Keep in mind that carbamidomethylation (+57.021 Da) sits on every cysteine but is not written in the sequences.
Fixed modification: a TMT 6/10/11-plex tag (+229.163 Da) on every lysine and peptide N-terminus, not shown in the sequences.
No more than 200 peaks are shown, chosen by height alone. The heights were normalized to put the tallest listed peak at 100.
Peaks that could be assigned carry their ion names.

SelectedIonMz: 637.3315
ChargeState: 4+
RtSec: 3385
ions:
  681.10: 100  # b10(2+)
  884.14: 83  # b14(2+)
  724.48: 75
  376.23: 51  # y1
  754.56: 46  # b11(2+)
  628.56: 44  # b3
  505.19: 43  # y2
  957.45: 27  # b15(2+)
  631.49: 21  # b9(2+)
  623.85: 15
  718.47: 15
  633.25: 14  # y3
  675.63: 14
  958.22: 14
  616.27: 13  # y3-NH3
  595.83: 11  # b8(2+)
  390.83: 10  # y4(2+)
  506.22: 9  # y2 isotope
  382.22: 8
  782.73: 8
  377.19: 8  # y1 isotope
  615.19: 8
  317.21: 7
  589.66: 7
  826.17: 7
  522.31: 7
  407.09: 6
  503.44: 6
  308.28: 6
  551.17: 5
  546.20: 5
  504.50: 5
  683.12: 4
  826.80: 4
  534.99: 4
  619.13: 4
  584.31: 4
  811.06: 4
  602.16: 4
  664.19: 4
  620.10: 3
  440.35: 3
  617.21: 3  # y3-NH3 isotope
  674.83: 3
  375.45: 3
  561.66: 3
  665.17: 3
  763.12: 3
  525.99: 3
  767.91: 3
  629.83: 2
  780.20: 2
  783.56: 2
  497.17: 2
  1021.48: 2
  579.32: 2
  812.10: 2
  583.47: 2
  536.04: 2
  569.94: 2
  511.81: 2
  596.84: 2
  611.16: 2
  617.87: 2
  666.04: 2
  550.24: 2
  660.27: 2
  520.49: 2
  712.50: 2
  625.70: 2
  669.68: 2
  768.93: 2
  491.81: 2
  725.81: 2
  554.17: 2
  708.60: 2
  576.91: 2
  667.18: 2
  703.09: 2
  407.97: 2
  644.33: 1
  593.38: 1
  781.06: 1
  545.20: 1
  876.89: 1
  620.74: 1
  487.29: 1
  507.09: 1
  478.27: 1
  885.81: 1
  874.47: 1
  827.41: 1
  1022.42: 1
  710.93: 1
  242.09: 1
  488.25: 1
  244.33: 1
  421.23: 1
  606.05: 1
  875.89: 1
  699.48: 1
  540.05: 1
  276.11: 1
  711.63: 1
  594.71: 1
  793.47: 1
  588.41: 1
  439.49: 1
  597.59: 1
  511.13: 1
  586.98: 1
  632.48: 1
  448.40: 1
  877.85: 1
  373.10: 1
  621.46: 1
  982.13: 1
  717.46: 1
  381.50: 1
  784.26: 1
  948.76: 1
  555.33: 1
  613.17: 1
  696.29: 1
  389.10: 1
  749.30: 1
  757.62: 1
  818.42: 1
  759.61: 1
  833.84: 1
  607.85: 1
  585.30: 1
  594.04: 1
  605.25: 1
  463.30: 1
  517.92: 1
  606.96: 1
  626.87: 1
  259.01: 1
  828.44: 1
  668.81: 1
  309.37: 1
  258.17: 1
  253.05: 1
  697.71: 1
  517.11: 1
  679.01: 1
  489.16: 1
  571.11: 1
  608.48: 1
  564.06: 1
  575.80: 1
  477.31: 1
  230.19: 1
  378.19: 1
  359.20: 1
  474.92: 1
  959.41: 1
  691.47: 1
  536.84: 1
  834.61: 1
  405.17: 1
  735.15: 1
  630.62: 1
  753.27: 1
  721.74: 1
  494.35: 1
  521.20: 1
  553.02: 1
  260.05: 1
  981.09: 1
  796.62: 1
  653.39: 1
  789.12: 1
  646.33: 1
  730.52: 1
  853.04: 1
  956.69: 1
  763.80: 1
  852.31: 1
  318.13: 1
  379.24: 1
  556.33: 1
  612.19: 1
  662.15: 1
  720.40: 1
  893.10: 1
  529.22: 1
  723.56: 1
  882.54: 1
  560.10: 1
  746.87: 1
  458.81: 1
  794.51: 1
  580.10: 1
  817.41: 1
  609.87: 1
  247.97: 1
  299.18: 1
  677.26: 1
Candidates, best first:
- QNRYDGQVAVFGSDFQEK [confident]
PTMs: only the fixed ones; Chemical formula: C107[13C]8H174N28[15N]2O35; Theoretical neutral mass: 2545.2967 Da; Intensity explained: 52%; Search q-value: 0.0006; Protein: Ubiquitin-like modifier-activating enzyme 1 (Uba1, Q02053); Location: 448-465; Protein's organism: Mus musculus; Measured neutral mass: 2545.297 Da

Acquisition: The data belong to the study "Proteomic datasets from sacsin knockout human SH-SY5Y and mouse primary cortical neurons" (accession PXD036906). Source organism: Mus musculus. The peptides result from digestion with trypsin. MS/MS fragmentation: CID. Expect fragment mass errors of up to 0.5 m/z.